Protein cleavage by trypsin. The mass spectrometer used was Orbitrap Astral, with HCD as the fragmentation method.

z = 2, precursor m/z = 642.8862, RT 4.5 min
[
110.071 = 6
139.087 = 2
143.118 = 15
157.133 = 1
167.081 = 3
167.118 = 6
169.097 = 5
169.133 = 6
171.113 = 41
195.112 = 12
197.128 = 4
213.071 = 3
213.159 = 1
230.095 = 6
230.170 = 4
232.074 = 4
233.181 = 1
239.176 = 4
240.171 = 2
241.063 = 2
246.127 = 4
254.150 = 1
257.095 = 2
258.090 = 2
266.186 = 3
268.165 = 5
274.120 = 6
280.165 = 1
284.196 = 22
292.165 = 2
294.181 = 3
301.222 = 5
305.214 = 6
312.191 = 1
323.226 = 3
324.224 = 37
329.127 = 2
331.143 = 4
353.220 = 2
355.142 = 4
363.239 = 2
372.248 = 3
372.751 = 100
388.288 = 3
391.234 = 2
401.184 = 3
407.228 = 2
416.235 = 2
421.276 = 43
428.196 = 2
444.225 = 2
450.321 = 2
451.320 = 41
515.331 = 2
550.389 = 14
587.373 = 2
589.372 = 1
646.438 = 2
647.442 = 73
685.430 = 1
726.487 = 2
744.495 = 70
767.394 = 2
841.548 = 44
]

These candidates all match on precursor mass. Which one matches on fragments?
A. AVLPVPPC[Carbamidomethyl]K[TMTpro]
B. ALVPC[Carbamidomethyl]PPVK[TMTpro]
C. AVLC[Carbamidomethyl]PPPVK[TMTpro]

C

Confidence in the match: confident, 99%
Ion assignments: 372.75 (y4(2+)); 647.44 (y3); 744.50 (y4); 841.55 (y5); 421.28 (y5(2+)); 171.11 (b2); 451.32 (y1); 284.20 (b3); 143.12 (a2); 550.39 (y2); 195.11 (PP internal); 167.12 (PP-CO internal); 274.12 (LC[Carbamidomethyl] internal); 305.21 (tag ion); 230.10 (C[Carbamidomethyl]P-CO internal); 169.13 (PV-CO internal); 355.14 (C[Carbamidomethyl]PP internal); 197.13 (PV internal); 246.13 (LC[Carbamidomethyl]-CO internal); 266.19 (b3-H2O); 294.18 (PPV internal); 391.23 (PPPV internal); 416.24 (a4); 292.17 (PPP internal); 444.23 (b4); 726.49 (y4-H2O); 258.09 (C[Carbamidomethyl]P internal); 213.16 (VL internal)